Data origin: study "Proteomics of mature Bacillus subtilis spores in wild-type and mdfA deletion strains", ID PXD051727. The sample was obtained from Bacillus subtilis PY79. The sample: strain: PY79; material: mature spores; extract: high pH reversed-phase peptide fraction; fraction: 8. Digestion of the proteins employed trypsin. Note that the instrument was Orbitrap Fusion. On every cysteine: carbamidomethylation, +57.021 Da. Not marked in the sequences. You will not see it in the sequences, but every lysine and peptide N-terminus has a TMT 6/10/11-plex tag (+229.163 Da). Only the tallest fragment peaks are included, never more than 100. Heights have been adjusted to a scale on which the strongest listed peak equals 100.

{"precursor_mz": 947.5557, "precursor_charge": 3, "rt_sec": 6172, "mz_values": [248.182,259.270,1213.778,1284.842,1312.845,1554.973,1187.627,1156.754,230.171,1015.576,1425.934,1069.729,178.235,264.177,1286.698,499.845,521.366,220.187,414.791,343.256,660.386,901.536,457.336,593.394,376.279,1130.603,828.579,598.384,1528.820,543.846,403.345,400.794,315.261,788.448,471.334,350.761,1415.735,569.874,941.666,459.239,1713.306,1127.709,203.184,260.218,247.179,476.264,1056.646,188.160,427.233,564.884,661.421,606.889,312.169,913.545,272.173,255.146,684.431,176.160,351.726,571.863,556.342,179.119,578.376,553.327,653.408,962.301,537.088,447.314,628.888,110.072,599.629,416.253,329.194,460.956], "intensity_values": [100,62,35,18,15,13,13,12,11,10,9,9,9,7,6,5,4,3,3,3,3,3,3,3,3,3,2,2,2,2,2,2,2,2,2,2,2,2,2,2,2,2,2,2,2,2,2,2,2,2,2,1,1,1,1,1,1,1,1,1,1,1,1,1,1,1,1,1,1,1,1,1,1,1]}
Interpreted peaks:
230.171,whole tag
255.146,y2-NH3
272.173,y2
312.169,y3-NH3
315.261,a1
329.194,y3
343.256,b1
350.761,b2^2
414.791,b3^2
427.233,internal NIQA
459.239,y4-NH3
471.334,b4^2
476.264,y4
499.845,b5^2
569.874,b7-H2O^2
598.384,b8-H2O^2
660.386,y6
788.448,y7
828.579,b3
901.536,y8
913.545,b14^2
941.666,b4
1015.576,y9
1069.729,b6
1130.603,y10
1156.754,b7
1187.627,y11
1213.778,b8
1284.842,a9
1286.698,y12
1312.845,b9
1415.735,y13
1425.934,b10
1528.820,y14
1554.973,b11
Candidate: LKQLGASGVLEVGN[Deamidated]NIQAIFGPR
Assignment confidence: 99%
Chemical formula: C122[13C]8H216N32[15N]2O36; Intensity explained: 46%; Backbone bonds with an ion: 20 of 22; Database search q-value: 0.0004; Protein: PTS system glucose-specific EIICBA component (ptsG, P20166); Measured neutral mass: 2839.645 Da